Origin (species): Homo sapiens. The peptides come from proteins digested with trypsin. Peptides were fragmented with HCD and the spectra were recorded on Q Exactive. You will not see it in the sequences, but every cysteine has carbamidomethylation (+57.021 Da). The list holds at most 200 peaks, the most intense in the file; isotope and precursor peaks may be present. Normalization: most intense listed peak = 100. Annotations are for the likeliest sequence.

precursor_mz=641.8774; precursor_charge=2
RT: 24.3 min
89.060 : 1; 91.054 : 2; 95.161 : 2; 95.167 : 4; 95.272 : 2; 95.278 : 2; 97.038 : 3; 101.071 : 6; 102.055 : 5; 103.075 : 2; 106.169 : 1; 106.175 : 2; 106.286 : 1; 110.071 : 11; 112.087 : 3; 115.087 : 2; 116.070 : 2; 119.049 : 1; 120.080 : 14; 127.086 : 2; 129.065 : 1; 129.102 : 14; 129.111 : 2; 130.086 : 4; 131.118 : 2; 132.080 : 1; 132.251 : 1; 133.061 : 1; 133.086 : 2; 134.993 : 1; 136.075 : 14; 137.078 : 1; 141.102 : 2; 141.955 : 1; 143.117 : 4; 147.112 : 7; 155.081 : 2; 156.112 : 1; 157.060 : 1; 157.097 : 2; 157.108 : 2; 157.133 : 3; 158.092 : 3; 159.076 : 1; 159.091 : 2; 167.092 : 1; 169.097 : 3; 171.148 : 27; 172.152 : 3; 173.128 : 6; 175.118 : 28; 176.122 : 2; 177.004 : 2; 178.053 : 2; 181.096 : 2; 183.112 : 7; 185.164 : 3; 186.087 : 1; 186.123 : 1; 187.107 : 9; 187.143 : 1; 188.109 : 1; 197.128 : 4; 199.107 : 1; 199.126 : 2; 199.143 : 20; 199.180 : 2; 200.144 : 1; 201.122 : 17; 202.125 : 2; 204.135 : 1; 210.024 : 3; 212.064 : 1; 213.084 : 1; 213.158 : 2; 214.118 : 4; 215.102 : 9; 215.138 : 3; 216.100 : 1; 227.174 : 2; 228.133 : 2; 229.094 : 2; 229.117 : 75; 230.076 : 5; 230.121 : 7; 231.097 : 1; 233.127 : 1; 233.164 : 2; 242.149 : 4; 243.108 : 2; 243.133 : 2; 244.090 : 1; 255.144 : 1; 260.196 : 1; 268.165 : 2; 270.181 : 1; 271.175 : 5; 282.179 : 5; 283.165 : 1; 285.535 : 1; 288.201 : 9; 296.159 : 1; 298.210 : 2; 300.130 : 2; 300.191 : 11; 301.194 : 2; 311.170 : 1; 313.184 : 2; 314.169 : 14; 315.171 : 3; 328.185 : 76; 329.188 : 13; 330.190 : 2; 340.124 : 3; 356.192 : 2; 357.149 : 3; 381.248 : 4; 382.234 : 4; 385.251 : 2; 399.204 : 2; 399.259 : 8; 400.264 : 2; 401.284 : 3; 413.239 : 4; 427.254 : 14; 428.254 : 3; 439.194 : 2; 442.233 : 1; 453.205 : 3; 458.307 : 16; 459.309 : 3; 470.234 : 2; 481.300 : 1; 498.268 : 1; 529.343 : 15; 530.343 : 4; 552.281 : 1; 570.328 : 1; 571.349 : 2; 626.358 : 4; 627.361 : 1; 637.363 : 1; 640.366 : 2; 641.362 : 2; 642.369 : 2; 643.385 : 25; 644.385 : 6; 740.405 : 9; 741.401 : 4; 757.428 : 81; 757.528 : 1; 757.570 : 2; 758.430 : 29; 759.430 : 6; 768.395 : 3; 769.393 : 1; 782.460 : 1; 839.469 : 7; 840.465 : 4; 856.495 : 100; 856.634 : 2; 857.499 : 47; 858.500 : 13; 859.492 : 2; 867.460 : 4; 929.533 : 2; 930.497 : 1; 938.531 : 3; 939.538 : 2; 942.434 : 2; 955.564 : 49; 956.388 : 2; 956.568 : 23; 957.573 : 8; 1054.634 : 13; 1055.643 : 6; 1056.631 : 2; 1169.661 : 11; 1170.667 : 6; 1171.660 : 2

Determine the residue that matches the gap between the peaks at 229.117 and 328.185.
Observed 99.068, residue mass 99.068, matched to valine (V).

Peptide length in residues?
The peptide has 12 residues.

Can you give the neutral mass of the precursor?
Take the m/z, subtract 1.00728, multiply what remains by 2, and you get 1281.740 Da.

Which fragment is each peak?
m/z 175.118: y1
m/z 288.201: y2
m/z 401.284: y3
m/z 458.307: y4
m/z 529.343: y5
m/z 757.428: y7
m/z 856.495: y8
m/z 955.564: y9
m/z 1054.634: y10
m/z 1169.661: y11
m/z 229.117: b2
m/z 328.185: b3
m/z 427.254: b4
m/z 157.108: y1-H2O
m/z 158.092: y1-NH3
m/z 271.175: y2-NH3
m/z 626.358: y6-NH3
m/z 740.405: y7-NH3
m/z 839.469: y8-NH3
m/z 938.531: y9-NH3
m/z 201.122: a2
m/z 300.191: a3
m/z 399.259: a4
m/z 101.071: int(AG-CO)
m/z 129.065: int(AG)
m/z 171.148: int(VV-CO)
m/z 186.087: int(NA)
m/z 186.123: int(VN-CO)
m/z 187.107: int(DV-CO)
m/z 199.143: int(VV)
m/z 199.180: int(IL-CO)
m/z 214.118: int(VN)
m/z 215.102: int(DV)
m/z 227.174: int(IL)
m/z 229.094: int(NN)
m/z 242.149: int(AGI)
m/z 243.108: int(NAG)
m/z 298.210: int(VVV)
m/z 300.130: int(NNA)
m/z 313.184: int(VVN)
m/z 314.169: int(DVV)
m/z 356.192: int(NAGI)
m/z 357.149: int(NNAG)
m/z 413.239: int(DVVV)
m/z 112.087: Imm-R-NH3
m/z 172.152: int(VV-CO) iso1
m/z 176.122: y1 iso1
m/z 188.109: int(DV-CO) iso1
m/z 202.125: a2 iso1
m/z 230.121: b2 iso1
m/z 301.194: a3 iso1
m/z 315.171: int(DVV) iso1
m/z 329.188: b3 iso1
m/z 330.190: b3 iso2
m/z 400.264: a4 iso1
m/z 428.254: b4 iso1
m/z 459.309: y4 iso1
m/z 530.343: y5 iso1
m/z 627.361: y6-NH3 iso1
m/z 758.430: y7 iso1
m/z 759.430: y7 iso2
m/z 840.465: y8-NH3 iso1
m/z 857.499: y8 iso1
m/z 858.500: y8 iso2
m/z 939.538: y9-NH3 iso1
m/z 956.568: y9 iso1
m/z 957.573: y9 iso2
m/z 1055.643: y10 iso1
m/z 1170.667: y11 iso1
m/z 1171.660: y11 iso2

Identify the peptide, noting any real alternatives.
1. IDVVVNNAGILR [0.99]